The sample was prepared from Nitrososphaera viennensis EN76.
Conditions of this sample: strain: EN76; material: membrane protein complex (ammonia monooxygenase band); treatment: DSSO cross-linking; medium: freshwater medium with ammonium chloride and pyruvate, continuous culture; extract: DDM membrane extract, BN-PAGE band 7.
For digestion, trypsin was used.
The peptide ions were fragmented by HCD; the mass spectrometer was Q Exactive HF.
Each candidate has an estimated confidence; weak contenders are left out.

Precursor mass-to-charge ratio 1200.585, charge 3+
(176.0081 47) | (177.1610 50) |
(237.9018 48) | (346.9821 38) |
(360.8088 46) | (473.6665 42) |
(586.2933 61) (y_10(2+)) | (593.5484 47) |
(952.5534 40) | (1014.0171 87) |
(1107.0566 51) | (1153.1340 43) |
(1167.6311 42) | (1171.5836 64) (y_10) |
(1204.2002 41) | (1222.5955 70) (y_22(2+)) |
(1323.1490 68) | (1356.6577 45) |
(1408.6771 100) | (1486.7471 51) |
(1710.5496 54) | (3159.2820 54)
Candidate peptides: {"NDDGLLGVTASITMAN[Deamidated]GIQLQVTDPDRNVDTAQR": "15%", "NDDGLLGVTASITMANGIQLQ[Deamidated]VTDPDRNVDTAQR": "10%", "NDDGLLGVTASITMANGIQ[Deamidated]LQVTDPDRNVDTAQR": "10%"}
Positional isomers that this scan does not fully resolve.